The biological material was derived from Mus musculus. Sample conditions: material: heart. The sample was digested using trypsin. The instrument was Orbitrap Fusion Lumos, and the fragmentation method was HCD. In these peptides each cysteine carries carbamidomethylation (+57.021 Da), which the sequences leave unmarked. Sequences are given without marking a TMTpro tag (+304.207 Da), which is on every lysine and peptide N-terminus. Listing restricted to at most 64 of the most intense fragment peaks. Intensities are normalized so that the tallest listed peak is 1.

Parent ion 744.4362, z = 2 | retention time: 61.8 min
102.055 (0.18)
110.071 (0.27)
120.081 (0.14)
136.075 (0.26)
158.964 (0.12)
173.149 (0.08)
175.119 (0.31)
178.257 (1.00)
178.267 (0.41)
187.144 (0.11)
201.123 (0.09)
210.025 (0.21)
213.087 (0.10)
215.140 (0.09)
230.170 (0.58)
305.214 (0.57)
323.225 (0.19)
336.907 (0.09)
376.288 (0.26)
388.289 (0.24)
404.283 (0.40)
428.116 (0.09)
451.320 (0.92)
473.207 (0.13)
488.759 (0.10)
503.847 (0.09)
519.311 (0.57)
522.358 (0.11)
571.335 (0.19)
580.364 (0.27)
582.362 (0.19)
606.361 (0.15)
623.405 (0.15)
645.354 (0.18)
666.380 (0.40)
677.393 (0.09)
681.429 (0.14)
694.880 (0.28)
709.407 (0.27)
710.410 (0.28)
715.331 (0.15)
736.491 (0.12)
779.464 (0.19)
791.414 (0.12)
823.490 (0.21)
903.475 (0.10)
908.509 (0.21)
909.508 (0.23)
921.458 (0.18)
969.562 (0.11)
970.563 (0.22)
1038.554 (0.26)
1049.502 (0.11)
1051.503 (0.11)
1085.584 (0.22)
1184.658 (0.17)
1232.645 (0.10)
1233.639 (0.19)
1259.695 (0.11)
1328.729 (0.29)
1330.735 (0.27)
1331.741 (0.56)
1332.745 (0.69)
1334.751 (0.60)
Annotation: 102.06: E immonium | 120.08: F immonium | 305.21: intact tag | 376.29: a(1) | 404.28: b(1) | 451.32: y(1) | 519.31: b(2) | 580.36: y(2) | 666.38: b(3) | 709.41: y(3) | 779.46: b(4) | 908.51: b(5) | 909.51: b(5) 13C | 969.56: y(5)
Suggested sequence: VDFIEEK, almost certain
Modifications: only the fixed ones
Formula: C56[13C]14H112N10[15N]4O20
Matched intensity: 30%
Backbone bonds with an ion: 6 of 6
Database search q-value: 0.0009
Protein: Large ribosomal subunit protein mL39 (Mrpl39, Q9JKF7)
Position in protein: 234-240
Neutral mass: 1486.858 Da